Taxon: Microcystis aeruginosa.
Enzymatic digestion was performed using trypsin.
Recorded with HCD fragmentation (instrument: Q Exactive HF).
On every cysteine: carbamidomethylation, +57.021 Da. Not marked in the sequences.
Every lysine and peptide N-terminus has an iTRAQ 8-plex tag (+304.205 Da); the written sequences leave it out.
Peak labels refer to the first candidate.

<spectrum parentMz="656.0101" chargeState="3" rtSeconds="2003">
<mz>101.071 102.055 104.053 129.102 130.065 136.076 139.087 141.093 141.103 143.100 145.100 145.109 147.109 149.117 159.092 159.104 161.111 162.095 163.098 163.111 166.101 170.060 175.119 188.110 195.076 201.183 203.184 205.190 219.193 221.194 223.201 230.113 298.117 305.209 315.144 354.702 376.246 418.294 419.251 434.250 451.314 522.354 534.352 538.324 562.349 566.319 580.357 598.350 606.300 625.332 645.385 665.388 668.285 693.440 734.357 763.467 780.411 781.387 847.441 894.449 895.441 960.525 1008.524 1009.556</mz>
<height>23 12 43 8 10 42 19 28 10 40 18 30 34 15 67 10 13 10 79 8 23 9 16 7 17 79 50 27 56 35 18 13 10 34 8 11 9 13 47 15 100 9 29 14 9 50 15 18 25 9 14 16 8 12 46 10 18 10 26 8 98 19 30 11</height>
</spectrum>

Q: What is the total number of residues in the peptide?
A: Number of residues: 11.

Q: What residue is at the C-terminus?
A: K = lysine.

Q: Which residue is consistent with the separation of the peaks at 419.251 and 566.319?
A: The spacing comes out at 147.068. That corresponds to phenylalanine (F), residue mass 147.068.

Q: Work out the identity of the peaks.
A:
* 451.314 = y(1)
* 895.441 = b(5)
* 566.319 = b(2)
* 419.251 = b(1)
* 104.053 = imm. M
* 305.209 = cleaved tag
* 1008.524 = b(6)
* 534.352 = y(2)-CH4SO
* 101.071 = imm. Q
* 598.350 = y(2)
* 780.411 = b(4)
* 665.388 = b(3)
* 538.324 = a(2)

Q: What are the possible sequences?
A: NFVDDLMTQM[+15.9949]K [very likely]

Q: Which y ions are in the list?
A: y1 and y2.

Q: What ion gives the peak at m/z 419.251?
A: The signal at m/z 419.251 corresponds to b(1), namely the first residue (N), charge 1+.

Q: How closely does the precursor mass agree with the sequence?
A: The calculated m/z equals 656.0126; accordingly, the error equals -3.9 ppm.